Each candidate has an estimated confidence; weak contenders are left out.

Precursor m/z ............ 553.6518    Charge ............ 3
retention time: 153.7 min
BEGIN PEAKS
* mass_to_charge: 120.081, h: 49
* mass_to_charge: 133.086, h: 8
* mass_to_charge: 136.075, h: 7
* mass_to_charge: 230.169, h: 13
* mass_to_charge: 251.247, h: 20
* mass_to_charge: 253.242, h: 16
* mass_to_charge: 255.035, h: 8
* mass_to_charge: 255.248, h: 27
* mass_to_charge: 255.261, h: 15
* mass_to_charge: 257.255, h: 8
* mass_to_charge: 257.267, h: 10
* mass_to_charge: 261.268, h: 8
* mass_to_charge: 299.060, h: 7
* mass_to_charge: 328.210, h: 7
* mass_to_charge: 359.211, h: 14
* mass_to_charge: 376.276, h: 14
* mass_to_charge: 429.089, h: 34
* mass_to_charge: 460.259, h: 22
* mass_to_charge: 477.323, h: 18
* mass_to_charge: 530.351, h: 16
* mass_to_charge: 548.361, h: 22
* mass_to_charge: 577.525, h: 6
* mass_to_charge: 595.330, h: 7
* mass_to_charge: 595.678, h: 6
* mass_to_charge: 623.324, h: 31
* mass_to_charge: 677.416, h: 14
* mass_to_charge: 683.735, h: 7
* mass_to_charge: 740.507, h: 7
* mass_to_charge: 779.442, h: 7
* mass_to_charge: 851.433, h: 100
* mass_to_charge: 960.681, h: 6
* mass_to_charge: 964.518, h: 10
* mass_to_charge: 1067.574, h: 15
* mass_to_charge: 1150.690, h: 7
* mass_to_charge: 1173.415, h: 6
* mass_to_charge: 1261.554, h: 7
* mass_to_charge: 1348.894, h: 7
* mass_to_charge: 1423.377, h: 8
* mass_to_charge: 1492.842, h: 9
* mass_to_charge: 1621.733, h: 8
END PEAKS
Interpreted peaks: 376.276 [y1 +K(tmt)] | 477.323 [y2 +T] | 548.361 [y3 +A] | 359.211 [b1 +(tmt)-E] | 460.259 [b2 +T] | 623.324 [b3 +Y] | 851.433 [b5 +LD] | 964.518 [b6 +L] | 530.351 [y3-H2O] | 677.416 [y4-H2O] | 595.330 [a3] | 120.081 [immonium F] | 136.075 [immonium Y] | 230.169 [cleaved tag]
Assignment: (tmt)-ETYLDLFATK(tmt), probability 99%
Theoretical neutral mass: 1657.9333 Da
Precursor error: +0.2 ppm
Share of listed intensity explained: 55%
Protein: KH domain-containing, RNA-binding, signal transduction-associated protein 1 (A0A3Q2FUE2)
Species: Cyprinodon variegatus
Neutral mass: 1657.934 Da

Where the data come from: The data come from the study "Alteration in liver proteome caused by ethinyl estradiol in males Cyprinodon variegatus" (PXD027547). Sample organism: Cyprinodon variegatus. Sample conditions: run type: fraction series; material: liver; sex: male; TMT mix: 5 ethinyl estradiol 100 ng/L pools and 5 solvent control (DMSO) pools; time: 7 days exposure. Enzymatic digestion was performed using trypsin. Instrument of acquisition: LTQ Orbitrap Elite.